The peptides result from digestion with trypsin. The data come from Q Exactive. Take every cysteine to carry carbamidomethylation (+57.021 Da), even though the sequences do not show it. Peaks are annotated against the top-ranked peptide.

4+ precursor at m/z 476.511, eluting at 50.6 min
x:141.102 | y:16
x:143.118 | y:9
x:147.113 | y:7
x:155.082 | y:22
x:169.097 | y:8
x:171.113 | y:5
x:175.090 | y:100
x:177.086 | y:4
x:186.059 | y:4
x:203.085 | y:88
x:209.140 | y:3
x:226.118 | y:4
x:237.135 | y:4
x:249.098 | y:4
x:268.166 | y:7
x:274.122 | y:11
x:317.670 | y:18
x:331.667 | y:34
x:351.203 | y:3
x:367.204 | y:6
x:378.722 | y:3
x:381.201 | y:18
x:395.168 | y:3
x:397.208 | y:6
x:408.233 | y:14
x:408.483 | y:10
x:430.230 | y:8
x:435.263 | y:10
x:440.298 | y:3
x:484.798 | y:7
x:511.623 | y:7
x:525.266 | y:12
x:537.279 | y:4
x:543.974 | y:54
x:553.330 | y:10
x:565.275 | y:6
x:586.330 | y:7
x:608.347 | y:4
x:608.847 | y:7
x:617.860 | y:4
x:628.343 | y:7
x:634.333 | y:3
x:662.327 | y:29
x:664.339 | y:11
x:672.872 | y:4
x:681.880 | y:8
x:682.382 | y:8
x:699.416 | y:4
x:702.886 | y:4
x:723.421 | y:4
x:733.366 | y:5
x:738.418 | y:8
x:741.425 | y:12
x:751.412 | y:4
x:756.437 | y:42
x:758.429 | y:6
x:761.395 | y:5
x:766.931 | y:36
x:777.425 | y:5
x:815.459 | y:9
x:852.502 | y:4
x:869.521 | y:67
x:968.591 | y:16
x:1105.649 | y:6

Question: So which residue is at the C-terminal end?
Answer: Lysine (K)

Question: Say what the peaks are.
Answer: 147.113 [y1], 430.230 [y4], 586.330 [y5], 699.416 [y6], 756.437 [y7], 378.722 [y7++], 869.521 [y8], 435.263 [y8++], 968.591 [y9], 484.798 [y9++], 1105.649 [y10], 553.330 [y10++], 681.880 [y12++], 738.418 [y13++], 766.931 [y14++], 511.623 [y14+++], 815.459 [y15++], 543.974 [y15+++], 408.233 [y15++++], 203.085 [b2], 274.122 [b3], 852.502 [y8-NH3], 608.347 [y11-H2O++], 608.847 [y11-NH3++], 672.872 [y12-H2O++], 175.090 [a2], 141.102 [int(AP-CO)], 143.118 [int(GL-CO)], 155.082 [int(PG)], 169.097 [int(AP)], 171.113 [int(GL)], 209.140 [int(HV-CO)], 226.118 [int(APG)], 237.135 [int(HV)], 268.166 [int(PGL)], 395.168 [int(EQH)], 397.208 [int(PGLE)], 440.298 [int(IGIR)], 525.266 [int(PGLEQ)], 662.327 [int(PGLEQH)], 408.483 [y15++++ iso1], 682.382 [y12++ iso1]

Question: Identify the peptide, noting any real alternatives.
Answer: AMAPGLEQHVIGIRPGEK
P(correct): 0.99
Other candidates: -